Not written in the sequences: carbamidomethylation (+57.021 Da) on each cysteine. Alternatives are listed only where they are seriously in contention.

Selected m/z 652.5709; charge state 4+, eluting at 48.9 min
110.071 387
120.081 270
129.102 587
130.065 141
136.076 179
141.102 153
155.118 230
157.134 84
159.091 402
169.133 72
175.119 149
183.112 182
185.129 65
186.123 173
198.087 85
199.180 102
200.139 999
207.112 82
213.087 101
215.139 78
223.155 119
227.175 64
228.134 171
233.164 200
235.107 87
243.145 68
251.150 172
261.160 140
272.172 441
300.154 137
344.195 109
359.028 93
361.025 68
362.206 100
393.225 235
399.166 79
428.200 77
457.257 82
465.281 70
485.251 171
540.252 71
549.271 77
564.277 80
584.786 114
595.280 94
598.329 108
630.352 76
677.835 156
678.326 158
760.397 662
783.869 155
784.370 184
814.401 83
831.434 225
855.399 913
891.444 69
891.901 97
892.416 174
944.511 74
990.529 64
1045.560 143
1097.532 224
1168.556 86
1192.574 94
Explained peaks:
y1+: 175.119
y3+: 393.225
y5+: 595.280
y7+: 855.399
y7++: 428.200
y10+: 1097.532
y10++: 549.271
y11+: 1168.556
y11++: 584.786
y12++: 677.835
y14++: 783.869
y16++: 891.901
y18+++: 678.326
b2+: 228.134
b14++: 784.370
a2+: 200.139
int. IA-CO: 157.134
int. IA: 185.129
int. GK: 186.123
int. AY-CO: 207.112
int. PD: 213.087
int. LH-CO: 223.155
int. AY: 235.107
int. GGK: 243.145
int. LH: 251.150
int. PDW: 399.166
int. AYLH: 485.251
imm H: 110.071
imm F: 120.081
imm Y: 136.076
imm W: 159.091
Likeliest peptide: NIAYLHISEPDWAGGKPYSDAFR
How sure: 0.99
Alternatives: none in contention
Modifications: none; Calculated monoisotopic mass: 2606.2554 Da; Error: -0.3 ppm; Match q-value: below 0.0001; Measured neutral mass: 2606.254 Da

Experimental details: Peptides were produced with trypsin as the protease. Spectra were recorded on Q Exactive using HCD fragmentation.